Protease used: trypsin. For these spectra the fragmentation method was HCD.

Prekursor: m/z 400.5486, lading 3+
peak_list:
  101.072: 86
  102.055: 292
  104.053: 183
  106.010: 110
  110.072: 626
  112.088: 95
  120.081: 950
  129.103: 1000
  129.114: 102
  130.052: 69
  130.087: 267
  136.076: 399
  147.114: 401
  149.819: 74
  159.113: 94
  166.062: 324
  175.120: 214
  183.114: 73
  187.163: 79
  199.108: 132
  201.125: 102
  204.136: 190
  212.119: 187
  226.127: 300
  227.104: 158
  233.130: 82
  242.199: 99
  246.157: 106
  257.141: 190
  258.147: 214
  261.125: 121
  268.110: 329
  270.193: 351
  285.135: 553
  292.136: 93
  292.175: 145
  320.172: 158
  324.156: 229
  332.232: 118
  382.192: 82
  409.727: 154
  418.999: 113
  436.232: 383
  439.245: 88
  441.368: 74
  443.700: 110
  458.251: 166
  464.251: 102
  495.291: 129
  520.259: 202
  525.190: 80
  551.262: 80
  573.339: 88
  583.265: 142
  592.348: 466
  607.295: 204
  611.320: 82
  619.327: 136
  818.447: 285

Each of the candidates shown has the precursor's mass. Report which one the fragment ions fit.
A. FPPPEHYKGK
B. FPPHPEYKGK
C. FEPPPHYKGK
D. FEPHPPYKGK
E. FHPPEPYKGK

Candidate E. How many b and y ions does each candidate match? 4 for A, 4 for B, 4 for C, 5 for D and 10 for E.

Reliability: firm
Assigned peaks: 102.055: immonium E | 110.072: immonium H | 120.081: immonium F | 129.103: y1-H2O | 130.087: y1-NH3 | 136.076: immonium Y | 147.114: y1 | 204.136: y2 | 257.141: a2 | 285.135: b2 | 324.156: internal-PPE | 332.232: y3 | 382.192: b3 | 409.727: y7 2+ | 458.251: y8 2+ | 495.291: y4 | 592.348: y5 | 818.447: y7